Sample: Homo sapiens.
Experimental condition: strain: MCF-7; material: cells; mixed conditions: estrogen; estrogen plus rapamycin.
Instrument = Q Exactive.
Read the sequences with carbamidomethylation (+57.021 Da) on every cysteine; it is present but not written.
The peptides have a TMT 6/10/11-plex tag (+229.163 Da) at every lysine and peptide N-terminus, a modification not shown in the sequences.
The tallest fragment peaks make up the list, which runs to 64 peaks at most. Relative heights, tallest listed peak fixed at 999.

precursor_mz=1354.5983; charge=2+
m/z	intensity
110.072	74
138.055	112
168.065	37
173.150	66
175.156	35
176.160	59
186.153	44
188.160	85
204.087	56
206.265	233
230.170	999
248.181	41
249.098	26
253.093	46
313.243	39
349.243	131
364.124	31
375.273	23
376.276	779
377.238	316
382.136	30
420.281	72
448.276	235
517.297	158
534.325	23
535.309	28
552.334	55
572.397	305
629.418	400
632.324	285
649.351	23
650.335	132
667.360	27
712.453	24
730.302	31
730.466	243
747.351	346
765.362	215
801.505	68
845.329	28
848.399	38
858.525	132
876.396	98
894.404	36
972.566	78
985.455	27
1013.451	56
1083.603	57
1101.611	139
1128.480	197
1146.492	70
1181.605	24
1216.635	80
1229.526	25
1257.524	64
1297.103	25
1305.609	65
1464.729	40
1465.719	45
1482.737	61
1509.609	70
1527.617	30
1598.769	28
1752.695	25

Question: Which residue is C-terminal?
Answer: Lysine (K).

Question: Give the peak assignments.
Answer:
* 376.276 = y1 +K
* 572.397 = y3 +PV
* 629.418 = y4 +G
* 730.466 = y5 +T
* 801.505 = y6 +A
* 858.525 = y7 +G
* 972.566 = y8 +N
* 1101.611 = y9 +E
* 1216.635 = y10 +D
* 1482.737 = y12 +EH
* 377.238 = b1 +F
* 448.276 = b2 +A
* 730.302 = b4 +S(ph)D
* 845.329 = b5 +D
* 712.453 = y5-H2O
* 1083.603 = y9-H2O
* 1464.729 = y12-H2O
* 1465.719 = y12-NH3
* 517.297 = b3-H3PO4
* 632.324 = b4-H3PO4
* 747.351 = b5-H3PO4
* 876.396 = b6-H3PO4
* 1013.451 = b7-H3PO4
* 1128.480 = b8-H3PO4
* 1257.524 = b9-H3PO4
* 1509.609 = b11-H3PO4
* 1752.695 = b13-H3PO4
* 349.243 = a1
* 420.281 = a2
* 1305.609 = parent-H3PO4++
* 253.093 = int(HD)
* 364.124 = int(DEH-H2O)
* 382.136 = int(DEH)
* 110.072 = imm. H
* 230.170 = whole tag

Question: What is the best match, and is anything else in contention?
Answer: FAS(ph)DDEHDEHDENGATGPVK, 99%

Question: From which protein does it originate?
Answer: Lupus La protein (SSB, P05455), residues 364 to 383.

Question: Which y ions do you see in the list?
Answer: y1, y3, y4, y5, y6, y7, y8, y9, y10 and y12.

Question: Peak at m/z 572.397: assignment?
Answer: m/z 572.397 is assigned as y3, that is, the last 3 residues (PVK), charge 1+.